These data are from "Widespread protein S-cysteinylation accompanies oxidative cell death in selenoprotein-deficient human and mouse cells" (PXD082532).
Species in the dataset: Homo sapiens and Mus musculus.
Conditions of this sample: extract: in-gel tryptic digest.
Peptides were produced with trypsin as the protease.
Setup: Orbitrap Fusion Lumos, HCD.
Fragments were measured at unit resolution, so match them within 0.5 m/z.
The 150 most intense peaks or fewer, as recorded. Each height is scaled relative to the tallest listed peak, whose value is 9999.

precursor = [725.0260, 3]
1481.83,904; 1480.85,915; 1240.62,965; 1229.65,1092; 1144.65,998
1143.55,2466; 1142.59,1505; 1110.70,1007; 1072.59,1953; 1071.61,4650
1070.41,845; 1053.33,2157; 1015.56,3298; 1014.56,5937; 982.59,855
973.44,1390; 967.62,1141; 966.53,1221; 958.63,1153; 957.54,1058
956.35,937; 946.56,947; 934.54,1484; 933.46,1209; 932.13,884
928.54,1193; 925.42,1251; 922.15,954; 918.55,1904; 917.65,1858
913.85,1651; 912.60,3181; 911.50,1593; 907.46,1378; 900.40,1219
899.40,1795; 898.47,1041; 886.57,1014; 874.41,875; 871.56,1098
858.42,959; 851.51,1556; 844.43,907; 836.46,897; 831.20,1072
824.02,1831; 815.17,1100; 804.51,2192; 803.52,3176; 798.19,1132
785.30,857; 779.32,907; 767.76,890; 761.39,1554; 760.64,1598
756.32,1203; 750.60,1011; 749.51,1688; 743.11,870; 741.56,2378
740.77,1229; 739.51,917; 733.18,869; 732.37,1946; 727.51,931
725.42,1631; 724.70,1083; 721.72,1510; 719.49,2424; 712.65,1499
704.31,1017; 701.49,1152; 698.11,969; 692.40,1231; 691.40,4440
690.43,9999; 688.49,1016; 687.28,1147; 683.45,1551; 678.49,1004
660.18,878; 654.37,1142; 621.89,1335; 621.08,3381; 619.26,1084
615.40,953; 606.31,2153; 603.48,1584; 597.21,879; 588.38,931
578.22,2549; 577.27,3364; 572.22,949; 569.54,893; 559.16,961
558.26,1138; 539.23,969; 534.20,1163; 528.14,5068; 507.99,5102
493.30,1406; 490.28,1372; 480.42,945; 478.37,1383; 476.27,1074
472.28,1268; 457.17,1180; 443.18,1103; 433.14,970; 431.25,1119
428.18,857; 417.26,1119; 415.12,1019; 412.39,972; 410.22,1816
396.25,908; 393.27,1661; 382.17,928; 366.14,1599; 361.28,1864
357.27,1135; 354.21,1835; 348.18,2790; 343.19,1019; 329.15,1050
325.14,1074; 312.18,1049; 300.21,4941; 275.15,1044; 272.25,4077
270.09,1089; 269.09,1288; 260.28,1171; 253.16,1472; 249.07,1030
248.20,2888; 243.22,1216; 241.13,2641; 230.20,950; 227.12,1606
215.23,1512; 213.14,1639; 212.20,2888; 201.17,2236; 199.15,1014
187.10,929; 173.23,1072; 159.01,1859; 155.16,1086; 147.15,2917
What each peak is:
147.15 → y1 +K
248.20 → y2 +T
361.28 → y3 +I
476.27 → y4 +D
577.27 → y5 +T
690.43 → y6 +L
803.52 → y7 +I
917.65 → y8 +N
1014.56 → y9 +P
507.99 → y9^2+
1071.61 → y10 +G
1229.65 → y12 +GT
615.40 → y12^2+
300.21 → b2 +IW
528.14 → b3 +C[Nethylmaleimide]
732.37 → b5 +FG
230.20 → y2-H2O
272.25 → a2
691.40 → y6 isotope
733.18 → b5 isotope
1015.56 → y9 isotope
1072.59 → y10 isotope
Best candidate: IWC[Nethylmaleimide]FGPDGTGPNILTDITK [confident, 99%]
Mods: N-ethylmaleimide on C3; Elemental formula: C99H149N23O30S; Mass error: +0.0 ppm; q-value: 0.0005; Measured neutral mass: 2172.056 Da